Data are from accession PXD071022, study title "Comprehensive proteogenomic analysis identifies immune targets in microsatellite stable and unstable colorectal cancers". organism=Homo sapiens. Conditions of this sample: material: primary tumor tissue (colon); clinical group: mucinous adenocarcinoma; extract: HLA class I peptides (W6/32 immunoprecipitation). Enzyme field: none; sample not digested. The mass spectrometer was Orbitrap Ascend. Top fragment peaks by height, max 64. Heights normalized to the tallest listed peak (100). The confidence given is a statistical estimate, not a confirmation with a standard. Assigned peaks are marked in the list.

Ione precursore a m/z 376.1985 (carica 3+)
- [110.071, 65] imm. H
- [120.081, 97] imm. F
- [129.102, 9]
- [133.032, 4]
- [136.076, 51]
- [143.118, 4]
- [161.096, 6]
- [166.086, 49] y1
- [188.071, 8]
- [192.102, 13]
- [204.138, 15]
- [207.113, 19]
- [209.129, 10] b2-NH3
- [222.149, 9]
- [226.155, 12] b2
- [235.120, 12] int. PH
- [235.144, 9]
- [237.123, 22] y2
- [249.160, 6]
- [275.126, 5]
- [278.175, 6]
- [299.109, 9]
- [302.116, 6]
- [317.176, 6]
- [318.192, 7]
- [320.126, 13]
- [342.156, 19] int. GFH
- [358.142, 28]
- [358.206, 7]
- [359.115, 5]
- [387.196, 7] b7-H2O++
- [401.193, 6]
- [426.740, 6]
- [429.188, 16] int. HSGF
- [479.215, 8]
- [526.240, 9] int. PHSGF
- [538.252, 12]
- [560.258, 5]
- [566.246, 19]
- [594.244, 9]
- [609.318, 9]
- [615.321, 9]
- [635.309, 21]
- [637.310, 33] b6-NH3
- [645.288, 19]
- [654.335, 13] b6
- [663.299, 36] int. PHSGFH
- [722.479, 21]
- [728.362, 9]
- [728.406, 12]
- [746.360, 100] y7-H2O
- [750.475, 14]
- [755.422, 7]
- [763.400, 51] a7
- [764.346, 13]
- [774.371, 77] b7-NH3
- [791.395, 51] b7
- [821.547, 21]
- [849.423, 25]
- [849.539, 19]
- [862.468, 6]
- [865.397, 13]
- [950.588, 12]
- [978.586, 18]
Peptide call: KPHSGFHVAF 99%
Calculated mass: 1125.5720 Da
Explained intensity: 55%
Cleavages seen: 5 of 9
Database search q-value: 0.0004
Residues the ladder does not order: K1-P2, H3-F6